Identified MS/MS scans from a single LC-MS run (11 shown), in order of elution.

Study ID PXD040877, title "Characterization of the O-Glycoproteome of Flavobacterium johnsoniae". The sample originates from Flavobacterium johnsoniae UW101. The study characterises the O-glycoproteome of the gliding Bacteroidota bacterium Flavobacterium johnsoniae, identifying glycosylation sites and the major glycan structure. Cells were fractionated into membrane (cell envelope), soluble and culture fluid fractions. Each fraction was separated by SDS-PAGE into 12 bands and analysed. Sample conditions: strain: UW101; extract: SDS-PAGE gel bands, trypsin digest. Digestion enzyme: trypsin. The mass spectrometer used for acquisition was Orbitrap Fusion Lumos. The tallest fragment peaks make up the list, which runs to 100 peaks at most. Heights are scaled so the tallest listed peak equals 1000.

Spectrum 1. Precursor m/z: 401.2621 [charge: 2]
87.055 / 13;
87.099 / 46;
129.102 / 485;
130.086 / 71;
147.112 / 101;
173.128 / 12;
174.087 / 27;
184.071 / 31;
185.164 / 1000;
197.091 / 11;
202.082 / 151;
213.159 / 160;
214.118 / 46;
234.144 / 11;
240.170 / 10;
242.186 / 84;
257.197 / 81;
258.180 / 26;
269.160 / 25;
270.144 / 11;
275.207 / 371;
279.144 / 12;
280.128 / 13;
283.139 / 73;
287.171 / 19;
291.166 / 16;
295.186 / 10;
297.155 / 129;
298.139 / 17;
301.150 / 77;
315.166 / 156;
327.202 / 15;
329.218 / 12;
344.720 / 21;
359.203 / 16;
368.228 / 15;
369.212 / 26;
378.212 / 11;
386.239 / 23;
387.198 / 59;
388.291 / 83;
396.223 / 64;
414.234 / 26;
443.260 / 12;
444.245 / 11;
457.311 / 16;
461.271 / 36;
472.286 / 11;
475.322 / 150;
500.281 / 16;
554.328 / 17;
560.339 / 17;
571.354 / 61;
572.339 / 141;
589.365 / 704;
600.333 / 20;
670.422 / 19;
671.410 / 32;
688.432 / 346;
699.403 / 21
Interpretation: LVNSIKK
Confidence in the match: very strong, 99%
Fragment matches:
  87.055 Imm-N
  129.102 y1-H2O
  130.086 y1-NH3
  147.112 y1
  174.087 int NS-CO
  184.071 int NS-H2O
  185.164 a2
  202.082 int NS
  213.159 b2
  214.118 int VN
  242.186 int IK
  257.197 y2-H2O
  258.180 y2-NH3
  275.207 y2
  283.139 int VNS-H2O
  295.186 y5++
  297.155 int NSI-H2O
  301.150 int VNS
  315.166 int NSI
  327.202 b3
  329.218 int SIK
  344.720 y6++
  386.239 a4
  388.291 y3
  396.223 b4-H2O
  414.234 b4
  443.260 int NSIK
  457.311 y4-H2O
  475.322 y4
  571.354 y5-H2O
  572.339 y5-NH3
  589.365 y5
  670.422 y6-H2O
  671.410 y6-NH3
  688.432 y6

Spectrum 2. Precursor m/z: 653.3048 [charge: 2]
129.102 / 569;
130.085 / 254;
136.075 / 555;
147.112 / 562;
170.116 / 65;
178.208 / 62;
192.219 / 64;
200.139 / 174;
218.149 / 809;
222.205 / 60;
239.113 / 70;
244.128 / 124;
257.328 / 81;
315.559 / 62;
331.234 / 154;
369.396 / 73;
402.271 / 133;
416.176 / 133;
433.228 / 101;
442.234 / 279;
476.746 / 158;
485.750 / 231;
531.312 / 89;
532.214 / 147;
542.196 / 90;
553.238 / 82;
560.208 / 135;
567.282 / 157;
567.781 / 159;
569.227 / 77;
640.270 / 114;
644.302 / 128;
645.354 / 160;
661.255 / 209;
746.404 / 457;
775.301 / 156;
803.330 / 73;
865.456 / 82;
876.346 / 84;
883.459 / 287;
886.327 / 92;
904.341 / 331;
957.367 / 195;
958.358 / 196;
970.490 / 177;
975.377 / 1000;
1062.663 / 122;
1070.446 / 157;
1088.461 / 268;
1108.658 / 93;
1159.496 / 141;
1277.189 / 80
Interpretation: GDYSHTNEAIAK
Confidence in the match: very strong, 99%
Fragment matches:
  129.102 y1-H2O
  130.085 y1-NH3
  136.075 Imm-Y
  147.112 y1
  200.139 y2-H2O
  218.149 y2
  239.113 int HT
  331.234 y3
  402.271 y4
  416.176 int TNEA
  433.228 y8-H2O++
  442.234 y8++
  476.746 y9-H2O++
  485.750 y9++
  531.312 y5
  532.214 a5
  542.196 b5-H2O
  560.208 b5
  567.282 y10++
  567.781 y10++ isotope
  644.302 precursor-H2O++
  645.354 y6
  661.255 b6
  746.404 y7
  775.301 b7
  865.456 y8-H2O
  876.346 a8
  883.459 y8
  886.327 b8-H2O
  904.341 b8
  957.367 b9-H2O
  958.358 b9-NH3
  970.490 y9
  975.377 b9
  1070.446 b10-H2O
  1088.461 b10
  1159.496 b11

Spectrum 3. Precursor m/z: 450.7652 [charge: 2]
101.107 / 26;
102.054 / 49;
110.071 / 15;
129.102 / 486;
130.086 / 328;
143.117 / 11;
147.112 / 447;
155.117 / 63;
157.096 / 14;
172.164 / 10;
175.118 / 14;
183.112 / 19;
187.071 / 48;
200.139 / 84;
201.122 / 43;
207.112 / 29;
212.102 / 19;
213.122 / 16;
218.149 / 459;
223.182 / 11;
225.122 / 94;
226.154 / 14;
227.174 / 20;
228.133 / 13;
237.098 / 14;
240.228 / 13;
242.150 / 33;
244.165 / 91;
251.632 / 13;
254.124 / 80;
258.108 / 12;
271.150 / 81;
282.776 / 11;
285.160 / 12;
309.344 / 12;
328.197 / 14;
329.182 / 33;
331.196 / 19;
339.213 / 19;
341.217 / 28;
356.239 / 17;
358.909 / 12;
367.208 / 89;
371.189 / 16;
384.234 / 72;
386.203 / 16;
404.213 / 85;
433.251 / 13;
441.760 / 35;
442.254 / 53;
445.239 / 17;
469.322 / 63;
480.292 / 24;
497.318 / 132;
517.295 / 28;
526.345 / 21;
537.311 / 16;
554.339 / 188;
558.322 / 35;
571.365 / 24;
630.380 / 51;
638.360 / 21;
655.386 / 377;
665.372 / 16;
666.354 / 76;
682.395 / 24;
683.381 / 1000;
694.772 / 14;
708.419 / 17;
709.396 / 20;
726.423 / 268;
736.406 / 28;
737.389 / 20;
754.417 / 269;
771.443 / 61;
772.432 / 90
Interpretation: NRLIGEAK
Confidence in the match: very strong, 99%
Fragment matches:
  101.107 Imm-K
  102.054 Imm-E
  129.102 y1-H2O
  130.086 y1-NH3
  147.112 y1
  187.071 int GE
  200.139 y2-H2O
  201.122 y2-NH3
  218.149 y2
  227.174 int LI
  254.124 b2-NH3
  258.108 int GEA
  271.150 b2
  329.182 y3-H2O
  356.239 a3
  367.208 b3-NH3
  371.189 int IGEA
  384.234 b3
  386.203 y4-H2O
  404.213 y4
  441.760 precursor-H2O++
  442.254 precursor-NH3++
  469.322 a4
  480.292 b4-NH3
  497.318 b4
  517.295 y5
  526.345 a5
  537.311 b5-NH3
  554.339 b5
  630.380 y6
  655.386 a6
  665.372 b6-H2O
  666.354 b6-NH3
  683.381 b6
  726.423 a7
  736.406 b7-H2O
  737.389 b7-NH3
  754.417 b7

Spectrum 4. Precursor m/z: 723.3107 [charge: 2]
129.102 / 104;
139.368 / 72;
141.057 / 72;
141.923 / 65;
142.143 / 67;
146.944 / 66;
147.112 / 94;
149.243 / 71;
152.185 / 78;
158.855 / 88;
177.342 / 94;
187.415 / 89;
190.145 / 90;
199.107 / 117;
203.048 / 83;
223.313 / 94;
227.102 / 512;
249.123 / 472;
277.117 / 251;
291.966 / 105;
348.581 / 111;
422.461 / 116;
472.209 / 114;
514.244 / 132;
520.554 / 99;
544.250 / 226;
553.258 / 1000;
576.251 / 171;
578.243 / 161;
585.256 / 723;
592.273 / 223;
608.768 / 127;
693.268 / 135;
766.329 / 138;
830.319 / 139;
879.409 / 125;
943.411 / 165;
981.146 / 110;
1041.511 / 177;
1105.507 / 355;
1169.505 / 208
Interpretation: FEPELHDM[Oxidation]M[Oxidation]HK
Confidence in the match: very strong, 99%
Fragment matches:
  129.102 y1-H2O
  147.112 y1
  249.123 a2
  277.117 b2
  472.209 y7++
  514.244 y4-CH4SO
  553.258 y9-CH4SO++
  576.251 y9-H2O++
  578.243 y4
  585.256 y9++
  592.273 int PELHD
  693.268 y5
  766.329 y6-CH4SO
  830.319 y6
  879.409 y7-CH4SO
  943.411 y7
  1105.507 y9-CH4SO
  1169.505 y9

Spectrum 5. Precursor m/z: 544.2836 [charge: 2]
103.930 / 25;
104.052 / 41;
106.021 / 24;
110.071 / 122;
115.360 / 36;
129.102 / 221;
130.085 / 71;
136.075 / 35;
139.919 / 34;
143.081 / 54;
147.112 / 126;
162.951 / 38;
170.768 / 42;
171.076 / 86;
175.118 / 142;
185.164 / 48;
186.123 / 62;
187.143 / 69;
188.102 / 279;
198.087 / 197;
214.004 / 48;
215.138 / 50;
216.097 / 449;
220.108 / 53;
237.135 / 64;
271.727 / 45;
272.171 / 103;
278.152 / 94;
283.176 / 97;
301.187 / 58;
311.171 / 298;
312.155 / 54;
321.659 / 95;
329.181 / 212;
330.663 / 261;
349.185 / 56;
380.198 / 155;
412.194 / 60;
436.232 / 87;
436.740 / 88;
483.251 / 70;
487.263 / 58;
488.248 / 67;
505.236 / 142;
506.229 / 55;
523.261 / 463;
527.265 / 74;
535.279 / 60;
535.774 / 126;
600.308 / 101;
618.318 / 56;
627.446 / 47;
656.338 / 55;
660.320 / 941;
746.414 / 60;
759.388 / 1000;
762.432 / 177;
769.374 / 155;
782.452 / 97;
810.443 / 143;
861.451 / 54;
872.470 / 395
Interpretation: NTIVHSFNR
Confidence in the match: very strong, 99%
Fragment matches:
  110.071 Imm-H
  175.118 y1
  187.143 int TI-CO
  188.102 a2
  198.087 b2-H2O
  215.138 int TI
  216.097 b2
  237.135 int VH
  301.187 a3
  311.171 b3-H2O
  312.155 b3-NH3
  321.659 y5-H2O++
  329.181 b3
  330.663 y5++
  380.198 y6++
  436.232 y3
  436.740 y7++
  487.263 y8++
  506.229 y4-NH3
  523.261 y4
  535.279 precursor-H2O++
  535.774 precursor-NH3++
  660.320 y5
  759.388 y6
  872.470 y7

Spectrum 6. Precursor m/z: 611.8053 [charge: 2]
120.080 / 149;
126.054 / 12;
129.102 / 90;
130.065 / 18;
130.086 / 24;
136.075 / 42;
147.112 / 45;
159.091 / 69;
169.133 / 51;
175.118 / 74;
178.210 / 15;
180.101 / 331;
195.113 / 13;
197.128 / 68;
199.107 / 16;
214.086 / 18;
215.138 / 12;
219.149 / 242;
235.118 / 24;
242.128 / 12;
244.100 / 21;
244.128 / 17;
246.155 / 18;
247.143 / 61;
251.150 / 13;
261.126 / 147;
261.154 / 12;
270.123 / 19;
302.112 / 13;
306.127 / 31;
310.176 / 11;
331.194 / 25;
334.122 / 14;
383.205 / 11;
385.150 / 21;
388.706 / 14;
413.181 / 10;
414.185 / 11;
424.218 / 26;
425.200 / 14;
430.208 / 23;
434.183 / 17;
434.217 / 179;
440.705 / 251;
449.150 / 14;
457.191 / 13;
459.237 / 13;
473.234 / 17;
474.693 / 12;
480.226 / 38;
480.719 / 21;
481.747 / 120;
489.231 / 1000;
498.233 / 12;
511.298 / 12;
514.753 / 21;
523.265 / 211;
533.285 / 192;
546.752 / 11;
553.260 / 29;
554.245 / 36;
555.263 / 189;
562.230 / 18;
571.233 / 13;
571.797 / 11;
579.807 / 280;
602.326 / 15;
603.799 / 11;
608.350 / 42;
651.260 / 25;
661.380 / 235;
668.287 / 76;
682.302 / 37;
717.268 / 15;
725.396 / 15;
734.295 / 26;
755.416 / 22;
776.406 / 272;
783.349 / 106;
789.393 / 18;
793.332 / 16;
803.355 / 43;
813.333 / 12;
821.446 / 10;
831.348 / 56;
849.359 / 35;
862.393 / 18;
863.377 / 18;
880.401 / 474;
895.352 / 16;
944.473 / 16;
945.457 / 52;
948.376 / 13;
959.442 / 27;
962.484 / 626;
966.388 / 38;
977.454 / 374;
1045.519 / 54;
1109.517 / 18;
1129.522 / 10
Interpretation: IM[Oxidation]WDKVGMAR
Confidence in the match: very strong, 99%
Fragment matches:
  159.091 Imm-W
  175.118 y1
  197.128 b2-CH4SO
  244.128 int DK
  246.155 y2
  261.126 b2
  302.112 int WD
  306.127 int M[Oxidation]W-CO
  331.194 y6++
  334.122 int M[Oxidation]W
  383.205 b3-CH4SO
  388.706 y7++
  430.208 int WDK
  434.217 y4
  449.150 int M[Oxidation]WD
  473.234 y8-NH3++
  480.226 b8-H2O++
  480.719 b8-NH3++
  481.747 y8++
  489.231 b8++
  498.233 b4-CH4SO
  523.265 y9-CH4SO++
  533.285 y5
  546.752 y9-NH3++
  555.263 y9++
  562.230 b4
  579.807 precursor-CH4SO++
  661.380 y6
  725.396 b6-CH4SO
  776.406 y7
  789.393 b6
  944.473 y8-H2O
  945.457 y8-NH3
  959.442 b8-H2O
  962.484 y8
  977.454 b8
  1045.519 y9-CH4SO
  1109.517 y9
Likely co-fragmented peptide: VFPPTEENYK, charge 2, m/z 612.30; its peaks: y1 147.112, b2 247.143, y2 310.176, y3 424.218, y4 553.260, y5 682.302, y6 783.349, y7 880.401

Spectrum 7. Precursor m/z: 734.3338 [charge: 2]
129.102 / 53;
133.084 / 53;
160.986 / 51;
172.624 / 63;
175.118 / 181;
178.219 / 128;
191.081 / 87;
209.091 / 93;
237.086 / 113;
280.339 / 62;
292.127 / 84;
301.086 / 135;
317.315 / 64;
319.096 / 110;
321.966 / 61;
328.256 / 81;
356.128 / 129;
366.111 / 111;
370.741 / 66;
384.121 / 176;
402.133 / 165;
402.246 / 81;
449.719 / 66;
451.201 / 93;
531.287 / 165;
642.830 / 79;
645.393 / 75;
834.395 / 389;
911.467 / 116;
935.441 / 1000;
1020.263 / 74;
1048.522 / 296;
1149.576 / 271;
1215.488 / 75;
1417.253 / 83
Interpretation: [Acetyl]-EM[Oxidation]TLTTSDEQVR
Confidence in the match: very strong, 99%
Fragment matches:
  175.118 y1
  301.086 b2-H2O
  319.096 b2
  402.133 b3-H2O
  402.246 y3
  531.287 y4
  834.395 y7
  935.441 y8
  1048.522 y9
  1149.576 y10

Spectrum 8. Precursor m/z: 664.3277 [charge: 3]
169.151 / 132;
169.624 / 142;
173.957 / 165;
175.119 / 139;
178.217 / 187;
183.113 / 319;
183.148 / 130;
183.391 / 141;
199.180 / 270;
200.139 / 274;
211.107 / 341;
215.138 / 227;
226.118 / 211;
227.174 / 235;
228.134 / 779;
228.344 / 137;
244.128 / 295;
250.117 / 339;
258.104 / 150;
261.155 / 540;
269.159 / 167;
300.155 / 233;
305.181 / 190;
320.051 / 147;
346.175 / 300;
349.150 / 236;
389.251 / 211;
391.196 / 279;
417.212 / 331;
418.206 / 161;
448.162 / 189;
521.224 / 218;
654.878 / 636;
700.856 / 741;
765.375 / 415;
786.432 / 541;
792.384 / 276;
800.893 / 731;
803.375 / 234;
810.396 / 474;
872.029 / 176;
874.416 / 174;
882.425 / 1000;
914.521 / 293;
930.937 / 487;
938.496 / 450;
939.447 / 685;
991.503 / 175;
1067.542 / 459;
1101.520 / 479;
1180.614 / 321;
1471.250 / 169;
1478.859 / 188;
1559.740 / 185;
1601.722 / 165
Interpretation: INYAEGYLEKYEEKNK
Confidence in the match: very strong, 99%
Fragment matches:
  200.139 a2
  211.107 b2-NH3
  228.134 b2
  244.128 y2-NH3
  261.155 y2
  349.150 int NYA
  389.251 y3
  391.196 b3
  700.856 y11++
  765.375 y12++
  792.384 y6-H2O
  800.893 y13++
  810.396 y6
  882.425 y14++
  930.937 y15-NH3++
  938.496 y7
  939.447 y15++
  1067.542 y8
  1180.614 y9

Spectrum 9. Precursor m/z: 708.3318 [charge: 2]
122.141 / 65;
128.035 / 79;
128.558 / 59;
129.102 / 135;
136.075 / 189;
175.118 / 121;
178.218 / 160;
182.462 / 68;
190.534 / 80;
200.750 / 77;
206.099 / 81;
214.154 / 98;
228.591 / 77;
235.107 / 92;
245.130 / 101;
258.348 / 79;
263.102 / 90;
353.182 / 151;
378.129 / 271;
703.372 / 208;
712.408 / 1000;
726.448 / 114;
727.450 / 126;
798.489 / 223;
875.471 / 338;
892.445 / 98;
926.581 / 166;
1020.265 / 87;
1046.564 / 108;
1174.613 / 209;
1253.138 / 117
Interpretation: FDDYYPNLNVR
Confidence in the match: very strong, 99%
Fragment matches:
  136.075 Imm-Y
  175.118 y1
  235.107 a2
  263.102 b2
  378.129 b3
  712.408 y6
  875.471 y7

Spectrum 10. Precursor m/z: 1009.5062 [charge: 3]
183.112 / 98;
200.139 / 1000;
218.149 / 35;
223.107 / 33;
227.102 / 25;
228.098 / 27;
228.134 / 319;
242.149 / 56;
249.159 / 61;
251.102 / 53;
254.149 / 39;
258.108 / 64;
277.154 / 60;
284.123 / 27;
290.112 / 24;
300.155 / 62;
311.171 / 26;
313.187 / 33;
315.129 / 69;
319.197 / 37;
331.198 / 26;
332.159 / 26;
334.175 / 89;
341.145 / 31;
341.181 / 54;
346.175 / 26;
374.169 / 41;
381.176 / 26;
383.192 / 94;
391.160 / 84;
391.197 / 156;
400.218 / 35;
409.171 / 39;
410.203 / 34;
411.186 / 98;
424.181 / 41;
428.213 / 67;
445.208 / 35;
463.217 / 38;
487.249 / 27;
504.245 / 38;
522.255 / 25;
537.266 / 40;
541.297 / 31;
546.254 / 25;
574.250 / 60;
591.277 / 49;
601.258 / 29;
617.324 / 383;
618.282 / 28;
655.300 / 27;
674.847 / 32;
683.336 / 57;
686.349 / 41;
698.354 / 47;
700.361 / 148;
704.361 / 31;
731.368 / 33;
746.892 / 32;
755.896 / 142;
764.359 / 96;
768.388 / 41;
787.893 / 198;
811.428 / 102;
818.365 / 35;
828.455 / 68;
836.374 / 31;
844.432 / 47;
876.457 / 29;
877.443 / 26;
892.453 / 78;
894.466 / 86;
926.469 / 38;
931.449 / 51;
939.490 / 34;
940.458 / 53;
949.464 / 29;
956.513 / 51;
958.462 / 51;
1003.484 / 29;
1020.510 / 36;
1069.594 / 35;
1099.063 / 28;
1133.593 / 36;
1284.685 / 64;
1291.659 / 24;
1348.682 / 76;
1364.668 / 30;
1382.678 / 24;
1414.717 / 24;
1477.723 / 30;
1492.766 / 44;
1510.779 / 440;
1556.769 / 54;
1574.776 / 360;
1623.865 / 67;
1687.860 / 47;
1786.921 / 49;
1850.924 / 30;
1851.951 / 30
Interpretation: NIYSGTIQEGIYLPEGGTIQKM[Oxidation]PGGSTAK
Confidence in the match: very strong, 99%
Fragment matches:
  200.139 a2
  218.149 y2
  223.107 int YS-CO
  227.102 int PE
  228.134 b2
  242.149 int IQ
  249.159 int IY-CO
  251.102 int YS
  258.108 int QE
  277.154 int IY
  284.123 int PEG
  300.155 int EGI
  315.129 int QEG
  319.197 y3
  334.175 int GIY
  341.145 int PEGG
  374.169 b3-NH3
  391.197 b3
  400.218 int GTIQ
  409.171 int YSGT
  428.213 int IQEG
  463.217 int EGIY
  617.324 y7
  618.282 b6-H2O
  674.847 y14++
  700.361 y8-CH4SO
  731.368 b7-H2O
  755.896 y16-CH4SO++
  764.359 y8
  787.893 y16++
  828.455 y9-CH4SO
  844.432 y17++
  877.443 b8
  892.453 y9
  956.513 y10-CH4SO
  1003.484 y10-NH3
  1020.510 y10
  1069.594 y11-CH4SO
  1133.593 y11
  1284.685 y14-CH4SO
  1291.659 y13
  1348.682 y14
  1477.723 y15
  1510.779 y16-CH4SO
  1556.769 y16-H2O
  1574.776 y16
  1623.865 y17-CH4SO
  1687.860 y17
  1786.921 y18-CH4SO
  1850.924 y18

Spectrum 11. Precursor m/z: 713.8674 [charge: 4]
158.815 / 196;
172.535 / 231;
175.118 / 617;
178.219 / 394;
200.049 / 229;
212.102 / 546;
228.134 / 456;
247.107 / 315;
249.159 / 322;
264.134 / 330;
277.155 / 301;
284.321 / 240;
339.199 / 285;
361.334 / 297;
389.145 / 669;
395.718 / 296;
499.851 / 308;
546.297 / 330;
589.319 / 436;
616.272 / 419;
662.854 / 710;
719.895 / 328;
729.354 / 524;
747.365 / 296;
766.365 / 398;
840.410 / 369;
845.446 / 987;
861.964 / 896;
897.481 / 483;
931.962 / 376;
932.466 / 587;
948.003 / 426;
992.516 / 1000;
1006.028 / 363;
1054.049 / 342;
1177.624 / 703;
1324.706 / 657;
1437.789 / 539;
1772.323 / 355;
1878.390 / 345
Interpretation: QYNLDLPNTAGDILFGKFGIEAGKDR
Confidence in the match: strong, 90%
Fragment matches:
  175.118 y1
  212.102 int PN
  228.134 int NL
  264.134 a2
  389.145 b3-NH3
  546.297 y5
  589.319 y11++
  616.272 b5-H2O
  662.854 y12++
  729.354 b6-H2O
  747.365 b6
  845.446 y8
  861.964 y16++
  897.481 y17++
  948.003 y18++
  992.516 y9
  1177.624 y11
  1324.706 y12
  1437.789 y13